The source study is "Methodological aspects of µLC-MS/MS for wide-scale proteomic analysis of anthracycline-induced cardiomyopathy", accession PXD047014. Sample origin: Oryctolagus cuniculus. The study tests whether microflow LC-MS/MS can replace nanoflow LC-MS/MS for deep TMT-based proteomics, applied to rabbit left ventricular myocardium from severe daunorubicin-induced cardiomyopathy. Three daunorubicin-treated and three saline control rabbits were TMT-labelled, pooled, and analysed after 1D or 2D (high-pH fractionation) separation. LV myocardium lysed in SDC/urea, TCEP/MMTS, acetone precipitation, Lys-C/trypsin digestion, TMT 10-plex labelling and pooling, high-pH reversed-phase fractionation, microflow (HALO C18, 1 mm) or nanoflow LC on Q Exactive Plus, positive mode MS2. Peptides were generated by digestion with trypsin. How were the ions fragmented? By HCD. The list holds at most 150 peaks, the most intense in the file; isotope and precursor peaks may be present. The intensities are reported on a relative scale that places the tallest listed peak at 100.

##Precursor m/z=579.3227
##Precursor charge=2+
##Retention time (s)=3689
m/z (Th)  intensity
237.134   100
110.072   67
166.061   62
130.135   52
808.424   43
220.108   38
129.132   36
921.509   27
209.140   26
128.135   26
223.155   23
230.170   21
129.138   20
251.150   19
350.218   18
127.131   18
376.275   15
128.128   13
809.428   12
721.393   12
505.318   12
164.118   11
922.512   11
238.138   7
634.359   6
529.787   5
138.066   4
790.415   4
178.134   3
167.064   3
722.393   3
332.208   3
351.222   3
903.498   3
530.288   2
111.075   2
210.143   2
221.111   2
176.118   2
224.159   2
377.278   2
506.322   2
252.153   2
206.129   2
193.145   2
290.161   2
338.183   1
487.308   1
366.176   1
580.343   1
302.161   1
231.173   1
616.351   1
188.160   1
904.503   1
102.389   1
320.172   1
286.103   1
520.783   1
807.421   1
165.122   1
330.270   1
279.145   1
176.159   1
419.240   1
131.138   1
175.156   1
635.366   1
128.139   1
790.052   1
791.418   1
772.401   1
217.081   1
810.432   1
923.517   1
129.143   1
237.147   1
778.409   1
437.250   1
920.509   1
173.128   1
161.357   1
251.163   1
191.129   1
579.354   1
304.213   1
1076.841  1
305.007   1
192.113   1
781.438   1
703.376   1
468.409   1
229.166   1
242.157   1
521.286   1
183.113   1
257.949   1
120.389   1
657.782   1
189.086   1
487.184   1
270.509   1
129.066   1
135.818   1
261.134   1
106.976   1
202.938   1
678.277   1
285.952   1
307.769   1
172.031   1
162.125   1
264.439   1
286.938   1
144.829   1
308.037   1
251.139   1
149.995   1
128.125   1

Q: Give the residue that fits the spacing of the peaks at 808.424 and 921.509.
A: The distance between the peaks is 113.085, which fits the residue mass of leucine or isoleucine (L/I), 113.084.

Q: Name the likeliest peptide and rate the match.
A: VHLSSEEK[TMT6plex]
Reliability: 99%

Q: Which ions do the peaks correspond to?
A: 237.134 [b2], 110.072 [imm(H)], 130.135 [reporter], 808.424 [y5], 129.132 [reporter], 921.509 [y6], 209.140 [a2], 128.135 [reporter], 223.155 [internal HL-CO], 230.170 [cleaved tag], 129.138 [reporter], 251.150 [internal HL], 350.218 [b3], 127.131 [reporter], 376.275 [y1], 128.128 [reporter], 809.428 [y5 M+1], 721.393 [y4], 505.318 [y2], 922.512 [y6 M+1], 238.138 [b2 M+1], 634.359 [y3], 529.787 [y7 2+], 790.415 [y5-H2O], 722.393 [y4 M+1], 332.208 [b3-H2O], 351.222 [b3 M+1], 903.498 [y6-H2O], 530.288 [y7 2+ M+1], 111.075 [imm(H) M+1], 210.143 [a2 M+1], 224.159 [internal HL-CO M+1], 377.278 [y1 M+1], 506.322 [y2 M+1], 252.153 [internal HL M+1], 338.183 [internal HLS], 487.308 [y2-H2O], 231.173 [cleaved tag M+1], 616.351 [y3-H2O], 904.503 [y6-H2O M+1], 320.172 [internal HLS-H2O], 520.783 [y7-H2O 2+], 419.240 [b4-H2O], 131.138 [reporter], 635.366 [y3 M+1], 128.139 [reporter], 791.418 [y5-H2O M+1], 217.081 [internal SE], 810.432 [y5 M+2], 923.517 [y6 M+2], 129.143 [reporter], 437.250 [b4], 703.376 [y4-H2O], 521.286 [y7-H2O 2+ M+1], 189.086 [internal SE-CO], 128.125 [reporter]

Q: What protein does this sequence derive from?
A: Hemoglobin subunit beta-1/2 (HBB1, P02057), residues 2 to 9; it is shared, with other genes numbering 3.

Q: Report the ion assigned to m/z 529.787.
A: The peak at m/z 529.787 is assigned to y7 2+, which represents the last 7 residues (HLSSEEK), charge 2+.